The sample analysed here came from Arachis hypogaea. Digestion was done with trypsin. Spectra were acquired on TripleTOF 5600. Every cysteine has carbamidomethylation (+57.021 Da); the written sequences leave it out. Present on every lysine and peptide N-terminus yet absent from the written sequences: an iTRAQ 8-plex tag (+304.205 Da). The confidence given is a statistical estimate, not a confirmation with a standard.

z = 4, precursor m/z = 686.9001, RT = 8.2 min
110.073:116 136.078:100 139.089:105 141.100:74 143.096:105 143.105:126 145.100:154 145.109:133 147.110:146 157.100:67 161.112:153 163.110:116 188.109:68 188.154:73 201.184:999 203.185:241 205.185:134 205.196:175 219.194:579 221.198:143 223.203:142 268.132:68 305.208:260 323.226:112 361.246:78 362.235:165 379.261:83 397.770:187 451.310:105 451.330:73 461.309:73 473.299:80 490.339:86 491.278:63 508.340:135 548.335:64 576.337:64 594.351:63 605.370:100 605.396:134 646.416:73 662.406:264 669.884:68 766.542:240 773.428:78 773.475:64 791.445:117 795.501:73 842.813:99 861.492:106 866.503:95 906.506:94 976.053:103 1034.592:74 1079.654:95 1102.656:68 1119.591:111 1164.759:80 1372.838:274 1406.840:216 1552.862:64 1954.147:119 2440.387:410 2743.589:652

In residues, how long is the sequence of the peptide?
Peptide length = 15 residues.

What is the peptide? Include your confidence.
GKPSTLVDKDEGPGK
Estimated probability: 99%
Close rivals: n/a

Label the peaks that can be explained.
tag ion: 305.208
b(1): 362.235
b(2)(2+): 397.770
y(1): 451.310
y(2): 508.340
y(3): 605.396
b(7)(2+): 646.416
y(4): 662.406
y(7)(2+): 669.884
a(2): 766.542
y(5)-18: 773.428
y(5): 791.445
y(13)(2+): 976.053
b(5): 1079.654
b(8): 1406.840
y(9): 1552.862
b(10): 1954.147

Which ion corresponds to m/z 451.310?
Identity of m/z 451.310: y(1) - the last residue (K), charge 1+.

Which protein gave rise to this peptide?
Acetoacetyl-coenzyme A thiolase (ACAT, A0A0R4UZT6), residues 219 to 233.

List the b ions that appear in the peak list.
b1, b2, b5, b7, b8 and b10.